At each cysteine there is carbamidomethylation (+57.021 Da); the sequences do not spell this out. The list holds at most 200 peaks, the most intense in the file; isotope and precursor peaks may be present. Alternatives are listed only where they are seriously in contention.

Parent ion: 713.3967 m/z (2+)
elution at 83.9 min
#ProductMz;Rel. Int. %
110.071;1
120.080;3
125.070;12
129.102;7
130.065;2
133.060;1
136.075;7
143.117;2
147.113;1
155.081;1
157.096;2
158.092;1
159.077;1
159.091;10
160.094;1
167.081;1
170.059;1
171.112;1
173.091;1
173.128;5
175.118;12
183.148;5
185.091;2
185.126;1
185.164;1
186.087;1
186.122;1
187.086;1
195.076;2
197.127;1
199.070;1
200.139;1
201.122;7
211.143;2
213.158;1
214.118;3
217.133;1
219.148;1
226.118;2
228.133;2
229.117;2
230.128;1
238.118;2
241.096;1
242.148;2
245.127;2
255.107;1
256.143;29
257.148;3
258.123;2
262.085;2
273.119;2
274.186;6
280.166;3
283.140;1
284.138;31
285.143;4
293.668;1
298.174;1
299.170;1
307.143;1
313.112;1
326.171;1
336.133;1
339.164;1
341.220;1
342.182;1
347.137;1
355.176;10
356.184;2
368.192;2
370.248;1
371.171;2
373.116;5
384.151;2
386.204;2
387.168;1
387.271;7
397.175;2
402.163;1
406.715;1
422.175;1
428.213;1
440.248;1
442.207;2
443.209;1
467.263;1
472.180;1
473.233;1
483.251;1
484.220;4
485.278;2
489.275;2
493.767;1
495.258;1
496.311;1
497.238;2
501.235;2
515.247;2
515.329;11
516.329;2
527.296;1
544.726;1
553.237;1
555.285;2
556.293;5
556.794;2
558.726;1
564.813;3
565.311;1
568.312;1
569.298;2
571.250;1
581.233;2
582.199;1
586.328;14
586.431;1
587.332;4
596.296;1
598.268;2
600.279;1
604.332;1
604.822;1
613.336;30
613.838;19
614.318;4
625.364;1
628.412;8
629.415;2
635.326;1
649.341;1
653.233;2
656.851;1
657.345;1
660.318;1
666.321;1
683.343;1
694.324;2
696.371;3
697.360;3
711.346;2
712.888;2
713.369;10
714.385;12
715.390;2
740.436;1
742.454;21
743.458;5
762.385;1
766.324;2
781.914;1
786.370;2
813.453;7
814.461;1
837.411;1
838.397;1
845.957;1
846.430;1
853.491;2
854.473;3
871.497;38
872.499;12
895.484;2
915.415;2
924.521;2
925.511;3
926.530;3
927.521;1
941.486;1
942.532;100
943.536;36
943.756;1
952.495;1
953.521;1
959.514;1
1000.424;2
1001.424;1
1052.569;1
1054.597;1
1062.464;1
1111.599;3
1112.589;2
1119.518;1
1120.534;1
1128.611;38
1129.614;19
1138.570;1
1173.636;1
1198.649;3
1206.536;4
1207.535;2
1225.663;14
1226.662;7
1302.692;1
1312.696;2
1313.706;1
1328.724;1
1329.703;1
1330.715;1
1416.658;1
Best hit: LSPWAENLQIVR 99%
Mods: none; Calculated mass: 1424.7776 Da; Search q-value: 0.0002; Precursor neutral mass: 1424.779 Da; Order not fixed by the main ion series: none
Peak labels: 157.096 int(SP-CO), 158.092 y(1)-NH3, 159.091 Imm-W, 160.094 Imm-W M+1, 167.081 int(SP-H2O), 173.128 a(2), 175.118 y(1), 185.091 int(SP), 185.164 int(IV-CO), 200.139 int(NL-CO), 201.122 b(2), 213.158 int(IV), 228.133 int(NL), 230.128 int(WA-CO), 242.148 int(LQ), 256.143 int(PW-CO), 257.148 int(PW-CO) M+1, 258.123 int(WA), 274.186 y(2), 280.166 b(3)-H2O, 284.138 int(PW), 285.143 int(PW) M+1, 298.174 b(3), 341.220 int(QIV), 355.176 int(PWA), 370.248 y(3)-NH3, 371.171 int(SPW), 387.168 int(WAE), 387.271 y(3), 428.213 int(AENL), 442.207 int(SPWA), 443.209 int(SPWA) M+1, 484.220 int(PWAE), 515.329 y(4), 516.329 y(4) M+1, 527.296 a(5), 555.285 b(5), 556.293 y(9)-NH3²⁺, 556.794 y(9)-NH3²⁺ M+1, 564.813 y(9)²⁺, 565.311 y(9)²⁺ M+1, 604.332 y(10)-H2O²⁺, 604.822 y(10)-NH3²⁺, 613.336 y(10)²⁺, 613.838 y(10)²⁺ M+1, 628.412 y(5), 629.415 y(5) M+1, 656.851 y(11)²⁺, 666.321 b(6)-H2O, 711.346 int(PWAENL), 742.454 y(6), 743.458 y(6) M+1, 853.491 y(7)-H2O, 854.473 y(7)-NH3, 871.497 y(7), 872.499 y(7) M+1, 924.521 y(8)-H2O, 925.511 y(8)-NH3, 942.532 y(8), 943.536 y(8) M+1, 1128.611 y(9), 1129.614 y(9) M+1, 1225.663 y(10), 1226.662 y(10) M+1, 1312.696 y(11), 1313.706 y(11) M+1

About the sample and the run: The biological material was derived from Arabidopsis thaliana. Experimental condition: genotype: PRR9:PRR9-GFP transgenic; material: seedlings; treatment: blue light 40 µmol m-2 s-1; time: 5 h blue light from ZT0 (ZT5); medium: MS medium with 3% sucrose; extract: GFP-Trap immunoprecipitation of PRR9-GFP, on-bead trypsin digest. Proteolysis was carried out with trypsin. The instrument in this experiment was Orbitrap Fusion Lumos; ions were fragmented by HCD.